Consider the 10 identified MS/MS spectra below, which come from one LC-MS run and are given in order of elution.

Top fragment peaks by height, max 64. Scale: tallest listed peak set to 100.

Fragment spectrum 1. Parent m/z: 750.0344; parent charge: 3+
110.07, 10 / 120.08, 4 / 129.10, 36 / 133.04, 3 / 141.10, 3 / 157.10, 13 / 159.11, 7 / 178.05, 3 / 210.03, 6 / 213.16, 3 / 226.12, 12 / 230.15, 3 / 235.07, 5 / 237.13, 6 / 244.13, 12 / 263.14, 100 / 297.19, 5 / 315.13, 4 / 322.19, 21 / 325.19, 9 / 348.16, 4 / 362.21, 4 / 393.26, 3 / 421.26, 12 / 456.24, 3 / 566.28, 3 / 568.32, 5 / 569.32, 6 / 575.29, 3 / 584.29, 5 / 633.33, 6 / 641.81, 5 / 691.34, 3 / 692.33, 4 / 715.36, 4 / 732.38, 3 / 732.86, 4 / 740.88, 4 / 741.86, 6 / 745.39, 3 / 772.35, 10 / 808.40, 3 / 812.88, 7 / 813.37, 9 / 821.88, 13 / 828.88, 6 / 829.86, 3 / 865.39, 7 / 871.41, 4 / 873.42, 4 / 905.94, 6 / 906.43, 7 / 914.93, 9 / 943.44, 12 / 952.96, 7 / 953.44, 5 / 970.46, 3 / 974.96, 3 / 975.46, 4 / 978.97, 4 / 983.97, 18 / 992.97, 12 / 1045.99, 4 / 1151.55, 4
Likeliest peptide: GVSVC(cam)TVDGQRHSTGDTKVPF with an M+1 precursor, highly likely
Elemental formula: C94H151N29O33S
Backbone bonds with an ion: 8 of 20
Identified fragments:
110.07 imm(H)
120.08 imm(F)
129.10 a2+
133.04 imm(C(cam))
157.10 b2+
226.12 b3-H2O+
230.15 int(TK)
244.13 b3+
263.14 y2+
325.19 b4-H2O+
362.21 y3+
692.33 b13++
715.36 y13++
745.39 y7-H2O+
828.88 b16++
943.44 b18++
952.96 y17++
983.97 b19-H2O++
992.97 b19++
1045.99 y19++

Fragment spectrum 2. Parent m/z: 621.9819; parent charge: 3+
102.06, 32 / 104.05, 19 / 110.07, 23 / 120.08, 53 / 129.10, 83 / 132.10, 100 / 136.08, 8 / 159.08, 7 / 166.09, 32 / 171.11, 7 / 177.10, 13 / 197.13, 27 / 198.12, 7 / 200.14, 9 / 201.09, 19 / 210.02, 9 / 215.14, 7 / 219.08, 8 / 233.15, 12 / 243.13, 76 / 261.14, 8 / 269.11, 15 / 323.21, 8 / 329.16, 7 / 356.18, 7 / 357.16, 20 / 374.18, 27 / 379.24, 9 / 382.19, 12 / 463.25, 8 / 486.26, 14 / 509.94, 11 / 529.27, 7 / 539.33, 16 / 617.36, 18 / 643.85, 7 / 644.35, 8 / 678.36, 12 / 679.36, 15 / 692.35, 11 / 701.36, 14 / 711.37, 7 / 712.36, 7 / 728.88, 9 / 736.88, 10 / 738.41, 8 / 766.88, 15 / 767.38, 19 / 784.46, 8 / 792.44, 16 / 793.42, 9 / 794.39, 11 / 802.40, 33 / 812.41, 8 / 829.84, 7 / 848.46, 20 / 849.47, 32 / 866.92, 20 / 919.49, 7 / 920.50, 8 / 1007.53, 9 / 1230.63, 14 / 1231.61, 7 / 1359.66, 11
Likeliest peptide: KMNPPKFSKVEDMAEL, highly likely
Elemental formula: C82H134N20O25S2
Backbone bonds with an ion: 6 of 15
Identified fragments:
102.06 imm(E)
104.05 imm(M)
120.08 imm(F)
132.10 y1+
201.09 int(AE)
243.13 y2-H2O+
261.14 y2+
323.21 int(PPK)
356.18 b3-H2O+
357.16 b3-NH3+
374.18 b3+
643.85 b11++
644.35 b11++ M+1
679.36 b6-NH3+
692.35 b12-H2O++
701.36 b12++
736.88 y13-H2O++
766.88 b13++
767.38 b13++ M+1
794.39 y14-NH3++
802.40 b14++
866.92 b15++

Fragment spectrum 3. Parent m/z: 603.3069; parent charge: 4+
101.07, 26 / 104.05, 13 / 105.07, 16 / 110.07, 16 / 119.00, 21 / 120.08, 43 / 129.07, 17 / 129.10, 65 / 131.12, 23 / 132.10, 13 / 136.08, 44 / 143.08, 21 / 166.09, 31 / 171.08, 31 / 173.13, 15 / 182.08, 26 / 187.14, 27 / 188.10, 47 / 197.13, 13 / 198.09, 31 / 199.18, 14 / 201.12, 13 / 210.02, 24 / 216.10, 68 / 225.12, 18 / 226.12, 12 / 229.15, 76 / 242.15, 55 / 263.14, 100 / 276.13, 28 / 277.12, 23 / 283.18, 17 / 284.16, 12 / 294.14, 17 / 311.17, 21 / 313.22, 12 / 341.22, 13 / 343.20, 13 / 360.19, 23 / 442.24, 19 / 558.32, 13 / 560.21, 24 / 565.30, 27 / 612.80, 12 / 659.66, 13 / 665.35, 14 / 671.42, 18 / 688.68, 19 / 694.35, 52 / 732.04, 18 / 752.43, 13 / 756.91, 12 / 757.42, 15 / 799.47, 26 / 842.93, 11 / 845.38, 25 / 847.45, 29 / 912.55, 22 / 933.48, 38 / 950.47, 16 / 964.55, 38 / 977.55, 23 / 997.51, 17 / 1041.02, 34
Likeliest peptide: NTISQGDVRLTPEDFARAQKY with an M+1 precursor, highly likely
Elemental formula: C104H165N31O35
Backbone bonds with an ion: 8 of 20
Identified fragments:
101.07 imm(Q)
120.08 imm(F)
136.08 imm(Y)
182.08 y1+
188.10 a2+
198.09 b2-H2O+
216.10 b2+
311.17 b3-H2O+
360.19 y6-NH3++
442.24 y7++
565.30 y14+++
612.80 y10++
694.35 y18+++
732.04 y19+++
847.45 y14++
933.48 y16++
997.51 y17++
1041.02 y18++

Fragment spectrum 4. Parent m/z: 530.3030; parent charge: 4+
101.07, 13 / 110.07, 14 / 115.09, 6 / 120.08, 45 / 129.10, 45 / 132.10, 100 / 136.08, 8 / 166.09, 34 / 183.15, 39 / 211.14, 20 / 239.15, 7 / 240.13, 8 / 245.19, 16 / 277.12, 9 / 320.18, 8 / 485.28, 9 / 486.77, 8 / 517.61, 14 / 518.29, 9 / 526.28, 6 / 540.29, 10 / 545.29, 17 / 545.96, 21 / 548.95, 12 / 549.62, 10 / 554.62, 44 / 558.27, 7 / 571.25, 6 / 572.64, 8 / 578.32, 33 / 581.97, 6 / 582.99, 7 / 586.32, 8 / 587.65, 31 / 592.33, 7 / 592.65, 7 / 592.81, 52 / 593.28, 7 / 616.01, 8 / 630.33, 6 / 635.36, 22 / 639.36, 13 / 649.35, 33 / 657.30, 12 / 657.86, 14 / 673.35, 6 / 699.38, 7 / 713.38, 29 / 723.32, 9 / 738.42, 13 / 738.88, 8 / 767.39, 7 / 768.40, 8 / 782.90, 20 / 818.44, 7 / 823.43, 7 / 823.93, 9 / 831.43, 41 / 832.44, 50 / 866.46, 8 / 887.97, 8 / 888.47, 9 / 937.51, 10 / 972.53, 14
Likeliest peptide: KQTVESIQHAKDAQVPIIL, highly likely
Elemental formula: C94H160N26O29
Backbone bonds with an ion: 8 of 18
Identified fragments:
101.07 imm(Q)
110.07 imm(H)
120.08 b2-H2O++
132.10 y1+
239.15 b2-H2O+
240.13 b2-NH3+
245.19 y2+
526.28 b9++
586.32 b5+
587.65 b16+++
673.35 b6+
782.90 b14++
823.43 b15-H2O++
823.93 b15-NH3++
832.44 b15++
937.51 b17++

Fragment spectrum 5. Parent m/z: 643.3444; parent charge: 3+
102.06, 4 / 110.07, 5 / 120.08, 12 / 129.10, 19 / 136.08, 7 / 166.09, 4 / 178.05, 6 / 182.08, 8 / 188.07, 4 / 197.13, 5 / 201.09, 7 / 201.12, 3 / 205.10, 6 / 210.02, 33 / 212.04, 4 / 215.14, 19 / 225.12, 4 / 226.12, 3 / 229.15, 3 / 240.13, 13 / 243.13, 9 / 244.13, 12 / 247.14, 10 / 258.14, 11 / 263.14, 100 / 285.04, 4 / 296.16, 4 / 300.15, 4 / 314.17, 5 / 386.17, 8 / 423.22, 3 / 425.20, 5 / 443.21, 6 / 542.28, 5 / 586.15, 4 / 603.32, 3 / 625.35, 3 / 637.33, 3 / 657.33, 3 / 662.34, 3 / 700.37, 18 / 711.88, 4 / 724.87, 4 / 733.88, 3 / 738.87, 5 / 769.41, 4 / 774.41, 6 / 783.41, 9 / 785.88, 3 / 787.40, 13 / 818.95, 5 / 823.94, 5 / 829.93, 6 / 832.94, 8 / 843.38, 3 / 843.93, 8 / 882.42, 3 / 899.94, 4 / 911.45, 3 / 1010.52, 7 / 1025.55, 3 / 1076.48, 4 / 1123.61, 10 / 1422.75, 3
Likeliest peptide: ELAEVIKTHKDSDVVPF with an M+1 precursor, almost certain
Elemental formula: C87H139N21O28
Backbone bonds with an ion: 8 of 16
Identified fragments:
102.06 a1+
110.07 imm(H)
120.08 imm(F)
166.09 y1+
197.13 int(VP)
201.09 int(AE)
215.14 a2+
225.12 b2-H2O+
243.13 b2+
244.13 int(KD)
263.14 y2+
296.16 b3-H2O+
300.15 int(AEV)
314.17 b3+
425.20 b4-H2O+
443.21 b4+
542.28 b5+
637.33 parent-NH3+++
724.87 b13-H2O++
733.88 b13++
774.41 b14-H2O++
783.41 b14++
823.94 b15-H2O++
832.94 b15++

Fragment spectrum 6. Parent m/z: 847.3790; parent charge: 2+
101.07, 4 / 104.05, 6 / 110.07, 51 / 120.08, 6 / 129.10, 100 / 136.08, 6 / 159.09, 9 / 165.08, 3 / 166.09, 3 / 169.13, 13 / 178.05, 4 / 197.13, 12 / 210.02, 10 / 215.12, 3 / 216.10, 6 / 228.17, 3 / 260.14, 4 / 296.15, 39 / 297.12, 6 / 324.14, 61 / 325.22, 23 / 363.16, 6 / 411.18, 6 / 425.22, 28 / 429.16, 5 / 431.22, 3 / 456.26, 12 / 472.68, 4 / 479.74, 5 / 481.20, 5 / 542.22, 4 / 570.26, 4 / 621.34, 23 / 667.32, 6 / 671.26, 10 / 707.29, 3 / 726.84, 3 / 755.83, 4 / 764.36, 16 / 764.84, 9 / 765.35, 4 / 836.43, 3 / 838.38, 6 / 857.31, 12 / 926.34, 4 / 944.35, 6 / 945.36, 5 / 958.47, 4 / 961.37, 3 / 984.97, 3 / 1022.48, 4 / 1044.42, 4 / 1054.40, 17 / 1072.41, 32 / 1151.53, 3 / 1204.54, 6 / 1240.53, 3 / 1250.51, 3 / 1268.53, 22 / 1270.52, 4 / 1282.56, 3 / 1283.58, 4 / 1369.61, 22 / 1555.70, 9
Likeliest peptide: HWSMEGESQPVKMF with an M+1 precursor, almost certain
Elemental formula: C75H109N19O22S2
Backbone bonds with an ion: 11 of 13
Identified fragments:
101.07 imm(Q)
104.05 imm(M)
110.07 imm(H)
120.08 imm(F)
159.09 imm(W)
166.09 y1+
169.13 int(PV-CO)
197.13 int(PV)
216.10 int(SQ)
228.17 int(VK)
260.14 int(KM)
296.15 a2+
297.12 y2+
324.14 b2+
325.22 int(PVK)
411.18 b3+
425.22 y3+
429.16 b7++
456.26 int(PVKM)
472.68 b8++
542.22 b4+
621.34 y5+
671.26 b5+
755.83 b13-NH3++
836.43 y7+
838.38 parent-NH3++
857.31 b7+
926.34 b8-H2O+
944.35 b8+
1022.48 y9+
1044.42 a9+
1054.40 b9-H2O+
1072.41 b9+
1151.53 y10+
1240.53 a11+
1250.51 b11-H2O+
1268.53 b11+
1282.56 y11+
1369.61 y12+
1555.70 y13+

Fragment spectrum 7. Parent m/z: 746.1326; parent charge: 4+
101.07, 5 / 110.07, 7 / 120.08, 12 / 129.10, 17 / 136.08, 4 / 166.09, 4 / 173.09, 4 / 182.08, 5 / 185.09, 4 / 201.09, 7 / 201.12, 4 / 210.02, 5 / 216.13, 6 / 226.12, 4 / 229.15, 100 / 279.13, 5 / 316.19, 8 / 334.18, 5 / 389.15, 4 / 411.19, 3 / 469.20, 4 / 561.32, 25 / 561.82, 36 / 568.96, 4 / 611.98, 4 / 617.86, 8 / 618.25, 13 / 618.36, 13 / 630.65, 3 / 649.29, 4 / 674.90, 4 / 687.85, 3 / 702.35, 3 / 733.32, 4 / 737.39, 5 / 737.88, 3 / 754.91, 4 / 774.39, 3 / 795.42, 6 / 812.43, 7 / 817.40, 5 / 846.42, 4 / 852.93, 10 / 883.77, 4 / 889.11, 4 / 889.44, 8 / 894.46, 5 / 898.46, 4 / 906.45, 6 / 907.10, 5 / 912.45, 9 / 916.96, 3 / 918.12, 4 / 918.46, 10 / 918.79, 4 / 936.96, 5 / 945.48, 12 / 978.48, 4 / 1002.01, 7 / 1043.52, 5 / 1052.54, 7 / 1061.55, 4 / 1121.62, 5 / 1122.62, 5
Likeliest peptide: SKHQTVQLPREGLDDQGLTKDFGNSPL with an M+1 precursor, highly likely
Elemental formula: C128H206N38O44
Backbone bonds with an ion: 9 of 26
Identified fragments:
101.07 imm(Q)
110.07 imm(H)
120.08 imm(F)
185.09 int(SP)
201.12 int(TV)
216.13 b2+
229.15 y2+
316.19 y3+
568.96 b15+++
630.65 b17+++
795.42 b14++
852.93 b15++
889.11 b24+++
889.44 b24+++ M+1
916.96 b16++
918.12 b25+++
936.96 b17-NH3++
945.48 b17++
978.48 y9+
1002.01 b18++
1043.52 b19-H2O++
1052.54 b19++

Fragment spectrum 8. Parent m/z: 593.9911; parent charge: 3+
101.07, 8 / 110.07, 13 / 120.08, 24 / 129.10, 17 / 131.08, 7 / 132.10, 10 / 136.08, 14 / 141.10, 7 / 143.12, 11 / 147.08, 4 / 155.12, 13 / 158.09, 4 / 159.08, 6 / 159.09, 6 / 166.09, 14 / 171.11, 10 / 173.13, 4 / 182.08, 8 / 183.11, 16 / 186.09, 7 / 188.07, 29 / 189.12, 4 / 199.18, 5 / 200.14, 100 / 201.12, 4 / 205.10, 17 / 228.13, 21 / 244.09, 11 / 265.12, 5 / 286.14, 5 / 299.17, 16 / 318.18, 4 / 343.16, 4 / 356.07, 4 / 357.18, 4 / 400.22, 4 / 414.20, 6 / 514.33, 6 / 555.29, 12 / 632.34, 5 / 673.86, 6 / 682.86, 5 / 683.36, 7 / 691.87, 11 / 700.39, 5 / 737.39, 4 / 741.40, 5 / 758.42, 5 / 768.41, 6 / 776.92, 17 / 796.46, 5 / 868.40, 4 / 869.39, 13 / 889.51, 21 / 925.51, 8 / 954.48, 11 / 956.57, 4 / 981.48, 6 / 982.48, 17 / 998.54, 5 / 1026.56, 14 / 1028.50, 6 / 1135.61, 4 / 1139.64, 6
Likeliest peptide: NIAVDQLTEKIHQTGL, almost certain
Elemental formula: C77H130N22O26
Backbone bonds with an ion: 10 of 15
Identified fragments:
101.07 imm(Q)
110.07 imm(H)
131.08 int(TG-CO)
132.10 y1+
159.08 int(TG)
171.11 y2-H2O+
189.12 y2+
200.14 a2+
228.13 b2+
244.09 int(DQ)
286.14 int(AVD)
299.17 b3+
343.16 int(VDQ)
357.18 int(DQL)
400.22 y4-H2O+
414.20 int(AVDQ)
555.29 y5+
682.86 y12-H2O++
683.36 y12-NH3++
691.87 y12++
741.40 y13++
768.41 y14-NH3++
776.92 y14++
796.46 y7+
925.51 y8+
1026.56 y9+
1139.64 y10+

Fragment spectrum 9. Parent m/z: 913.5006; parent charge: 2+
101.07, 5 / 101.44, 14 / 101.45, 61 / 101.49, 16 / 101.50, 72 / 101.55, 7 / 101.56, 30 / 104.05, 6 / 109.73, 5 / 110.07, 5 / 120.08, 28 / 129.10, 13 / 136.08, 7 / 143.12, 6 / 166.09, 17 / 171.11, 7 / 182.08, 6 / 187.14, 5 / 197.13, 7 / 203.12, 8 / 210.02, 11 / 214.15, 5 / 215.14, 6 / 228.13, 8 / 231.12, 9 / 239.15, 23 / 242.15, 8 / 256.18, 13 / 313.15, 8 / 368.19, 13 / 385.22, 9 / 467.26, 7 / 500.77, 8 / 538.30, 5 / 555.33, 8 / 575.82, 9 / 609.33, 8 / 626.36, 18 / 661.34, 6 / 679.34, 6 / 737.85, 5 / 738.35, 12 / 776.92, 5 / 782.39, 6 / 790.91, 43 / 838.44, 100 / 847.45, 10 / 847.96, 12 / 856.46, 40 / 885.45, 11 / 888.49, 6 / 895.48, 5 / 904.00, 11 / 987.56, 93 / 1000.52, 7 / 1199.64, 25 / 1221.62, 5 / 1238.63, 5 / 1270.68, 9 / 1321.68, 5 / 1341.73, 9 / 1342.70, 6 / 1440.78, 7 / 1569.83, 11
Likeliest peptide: VREVAAPDVGRMGIEIL with an M+1 precursor, almost certain
Elemental formula: C79H137N23O24S
Backbone bonds with an ion: 10 of 16
Identified fragments:
104.05 imm(M)
143.12 int(VA-CO)
171.11 int(VA)
239.15 b2-NH3+
242.15 int(VAA)
256.18 b2+
368.19 b3-NH3+
385.22 b3+
467.26 b4-NH3+
538.30 b5-NH3+
555.33 b5+
575.82 b11++
609.33 b6-NH3+
626.36 b6+
661.34 b13-NH3++
782.39 b15-NH3++
790.91 b15++
838.44 b8+
847.45 b16++
847.96 b16++ M+1
888.49 y8+
904.00 parent-H2O++
987.56 y9+
1199.64 y11+
1270.68 y12+
1341.73 y13+
1440.78 y14+
1569.83 y15+

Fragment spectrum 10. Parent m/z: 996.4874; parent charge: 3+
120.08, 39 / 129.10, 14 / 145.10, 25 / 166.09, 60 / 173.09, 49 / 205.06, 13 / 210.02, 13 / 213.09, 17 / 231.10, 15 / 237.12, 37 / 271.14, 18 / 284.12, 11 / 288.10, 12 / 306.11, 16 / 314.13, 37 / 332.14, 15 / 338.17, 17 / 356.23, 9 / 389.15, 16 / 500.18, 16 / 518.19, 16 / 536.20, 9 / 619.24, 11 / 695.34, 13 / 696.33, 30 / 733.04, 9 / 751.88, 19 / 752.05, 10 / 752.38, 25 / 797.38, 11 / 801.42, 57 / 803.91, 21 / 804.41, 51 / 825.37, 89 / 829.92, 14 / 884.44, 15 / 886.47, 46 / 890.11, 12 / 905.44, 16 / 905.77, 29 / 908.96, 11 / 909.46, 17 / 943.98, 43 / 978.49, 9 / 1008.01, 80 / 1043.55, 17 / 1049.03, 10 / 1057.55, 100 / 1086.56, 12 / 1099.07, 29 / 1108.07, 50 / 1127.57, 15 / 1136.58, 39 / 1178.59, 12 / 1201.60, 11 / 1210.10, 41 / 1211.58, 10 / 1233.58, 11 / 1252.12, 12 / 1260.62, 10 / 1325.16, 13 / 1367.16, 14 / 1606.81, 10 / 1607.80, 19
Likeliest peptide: DSVSGLHEPPVDRIVGLDQVTGM(ox)TETAF with an M+1 precursor, almost certain
Elemental formula: C128H204N34O46S
Backbone bonds with an ion: 18 of 27
Identified fragments:
120.08 imm(F)
145.10 int(TA-CO)
166.09 y1+
173.09 int(TA)
205.06 int(GM(ox))
213.09 int(TE-H2O)
231.10 int(TE)
237.12 y2+
284.12 b3-H2O+
288.10 int(TGM(ox)-H2O)
306.11 int(TGM(ox))
314.13 int(TET-H2O)
332.14 int(TET)
338.17 y3+
695.34 b13++
696.33 b7+
751.88 b14++
752.38 b14++ M+1
797.38 a8+
801.42 b15++
825.37 b8+
829.92 b16++
886.47 b17++
943.98 b18++
1008.01 b19++
1049.03 b20-NH3++
1057.55 b20++
1099.07 b21-H2O++
1108.07 b21++
1127.57 b22-H2O++
1136.58 b22++
1210.10 b23++
1233.58 b12+
1260.62 b24++
1367.16 b26-NH3++

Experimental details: The sample comes from Homo sapiens. The sample: material: prefrontal cortex, sarkosyl-insoluble filament extract; clinical group: FTLD-TDP type C; extract: sarkosyl-insoluble, chymotrypsin digest; fraction: 4. Digestion enzyme: chymotrypsin. MS2 spectra: HCD, acquired on Q Exactive Plus.